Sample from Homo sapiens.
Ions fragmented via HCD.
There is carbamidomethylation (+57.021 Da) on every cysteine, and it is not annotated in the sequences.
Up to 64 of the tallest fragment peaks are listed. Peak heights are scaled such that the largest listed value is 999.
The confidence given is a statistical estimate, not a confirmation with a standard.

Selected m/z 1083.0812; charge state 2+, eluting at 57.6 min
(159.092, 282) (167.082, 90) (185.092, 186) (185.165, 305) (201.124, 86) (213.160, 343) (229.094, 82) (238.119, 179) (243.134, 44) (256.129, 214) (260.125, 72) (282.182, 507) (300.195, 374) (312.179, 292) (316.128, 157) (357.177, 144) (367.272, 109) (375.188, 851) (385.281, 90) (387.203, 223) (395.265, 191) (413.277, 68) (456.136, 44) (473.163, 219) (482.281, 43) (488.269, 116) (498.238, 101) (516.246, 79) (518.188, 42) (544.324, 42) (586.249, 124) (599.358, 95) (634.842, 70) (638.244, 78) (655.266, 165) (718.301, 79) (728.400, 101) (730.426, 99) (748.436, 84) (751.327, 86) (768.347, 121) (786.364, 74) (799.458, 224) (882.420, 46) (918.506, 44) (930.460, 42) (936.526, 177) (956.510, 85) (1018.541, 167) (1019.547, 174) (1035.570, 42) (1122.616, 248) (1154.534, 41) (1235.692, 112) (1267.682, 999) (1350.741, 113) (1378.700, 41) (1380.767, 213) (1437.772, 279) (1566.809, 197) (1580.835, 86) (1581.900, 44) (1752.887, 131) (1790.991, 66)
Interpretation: LVSLWESDISVHPLTLPSAT
Conf.: confident
Molecular formula: C99H157N23O31; Cleavages seen: 13 of 19; Protein match: E3 ubiquitin-protein ligase E3D (UBE3D, Q7Z6J8); Residues: 338-357; Organism: Homo sapiens; Order not shown by the fragments: L1-V2, P13-T15, P17-T20
Matched peaks:
159.092  immonium W
167.082  PS-H2O internal
185.092  PS internal
185.165  a2
201.124  SL internal
213.160  b2
238.119  PSA-H2O internal
256.129  PSA internal
260.125  y3-H2O
282.182  b3-H2O
300.195  b3
316.128  WE internal
357.177  y4-H2O
375.188  y4
385.281  a4
387.203  SLW internal
395.265  b4-H2O
413.277  b4
488.269  y5
516.246  SLWE internal
518.188  WESD internal
599.358  b5
728.400  b6
799.458  y8
918.506  y9-H2O
930.460  b8
936.526  y9
1035.570  y10
1122.616  y11
1235.692  y12
1350.741  y13
1437.772  y14
1566.809  y15
1752.887  y16
1790.991  b16